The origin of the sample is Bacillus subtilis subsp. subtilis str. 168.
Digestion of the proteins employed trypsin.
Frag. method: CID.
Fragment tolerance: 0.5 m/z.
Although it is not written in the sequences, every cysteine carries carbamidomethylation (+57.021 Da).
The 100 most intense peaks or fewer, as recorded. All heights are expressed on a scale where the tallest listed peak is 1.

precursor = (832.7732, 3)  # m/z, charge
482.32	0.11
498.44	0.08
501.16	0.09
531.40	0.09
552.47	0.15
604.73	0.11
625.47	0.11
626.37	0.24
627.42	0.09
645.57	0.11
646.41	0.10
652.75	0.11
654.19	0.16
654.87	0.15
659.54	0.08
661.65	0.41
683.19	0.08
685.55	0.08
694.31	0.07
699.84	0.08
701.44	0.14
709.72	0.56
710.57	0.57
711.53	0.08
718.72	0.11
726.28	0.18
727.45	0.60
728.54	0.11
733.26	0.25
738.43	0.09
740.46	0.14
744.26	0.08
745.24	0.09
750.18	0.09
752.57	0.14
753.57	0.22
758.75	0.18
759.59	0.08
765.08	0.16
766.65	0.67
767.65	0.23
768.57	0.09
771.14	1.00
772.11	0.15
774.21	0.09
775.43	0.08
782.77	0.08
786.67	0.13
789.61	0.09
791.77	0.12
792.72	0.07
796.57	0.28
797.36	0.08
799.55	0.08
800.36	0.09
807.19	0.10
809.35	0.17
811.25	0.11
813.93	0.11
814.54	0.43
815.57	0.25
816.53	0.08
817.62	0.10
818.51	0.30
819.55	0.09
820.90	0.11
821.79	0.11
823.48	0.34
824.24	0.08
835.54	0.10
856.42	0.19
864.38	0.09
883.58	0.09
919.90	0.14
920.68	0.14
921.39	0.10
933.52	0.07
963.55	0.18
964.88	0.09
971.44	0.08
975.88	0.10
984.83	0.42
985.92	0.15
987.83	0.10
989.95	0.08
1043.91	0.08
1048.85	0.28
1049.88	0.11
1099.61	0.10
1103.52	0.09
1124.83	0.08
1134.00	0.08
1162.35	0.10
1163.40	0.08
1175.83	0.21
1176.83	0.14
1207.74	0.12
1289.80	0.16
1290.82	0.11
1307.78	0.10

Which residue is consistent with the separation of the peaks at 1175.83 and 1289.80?
Gap 113.97: asparagine (N), residue mass 114.04.

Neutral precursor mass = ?
Result 2495.298 Da; calc: (m/z − 1.00728) × 3.

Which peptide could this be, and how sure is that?
* ADLTKEKFIENPFKPGETLYR (confidence 0.99)

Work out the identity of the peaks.
552.47: y4, 604.73: y10++, 645.57: b11++, 661.65: y11++, 694.31: b12++, 726.28: y12++, 738.43: y6, 771.14: y19+++, 782.77: y13++, 786.67: b7, 835.54: y7, 933.52: b8, 963.55: y8, 984.83: y16++, 1048.85: y17++, 1175.83: b10, 1176.83: b10 isotope, 1207.74: y10, 1289.80: b11, 1290.82: b11 isotope

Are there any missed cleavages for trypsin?
Cleavage was missed after K5 and K7, for a total of 2.